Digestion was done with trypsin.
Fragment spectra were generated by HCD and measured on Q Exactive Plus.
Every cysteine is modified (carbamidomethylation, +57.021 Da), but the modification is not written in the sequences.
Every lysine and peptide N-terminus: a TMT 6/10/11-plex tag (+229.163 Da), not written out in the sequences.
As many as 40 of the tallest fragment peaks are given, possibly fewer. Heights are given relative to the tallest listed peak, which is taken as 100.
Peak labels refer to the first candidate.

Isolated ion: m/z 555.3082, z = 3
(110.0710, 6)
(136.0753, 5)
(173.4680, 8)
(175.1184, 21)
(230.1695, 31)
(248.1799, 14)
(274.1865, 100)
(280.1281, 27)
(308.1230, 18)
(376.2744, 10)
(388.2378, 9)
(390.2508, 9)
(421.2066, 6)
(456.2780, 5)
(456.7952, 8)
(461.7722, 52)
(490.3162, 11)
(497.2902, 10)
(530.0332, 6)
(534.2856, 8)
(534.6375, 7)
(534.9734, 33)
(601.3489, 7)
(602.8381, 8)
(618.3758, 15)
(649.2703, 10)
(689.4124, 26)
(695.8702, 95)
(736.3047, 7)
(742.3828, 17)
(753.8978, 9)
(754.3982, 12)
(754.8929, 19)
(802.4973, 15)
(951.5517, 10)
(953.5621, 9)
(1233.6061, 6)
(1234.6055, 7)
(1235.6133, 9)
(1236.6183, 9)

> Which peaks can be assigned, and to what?
175.12 → y1
274.19 → y2
742.38 → y7
461.77 → b4(2+)
497.29 → b5(2+)
602.84 → b7(2+)
695.87 → b9(2+)
136.08 → imm(Y)
230.17 → whole tag

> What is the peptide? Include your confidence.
{"GKYDAPNADVR": "99%"}

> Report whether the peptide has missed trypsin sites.
1, on the C-terminal side of K2.

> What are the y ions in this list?
y1, y2 and y7.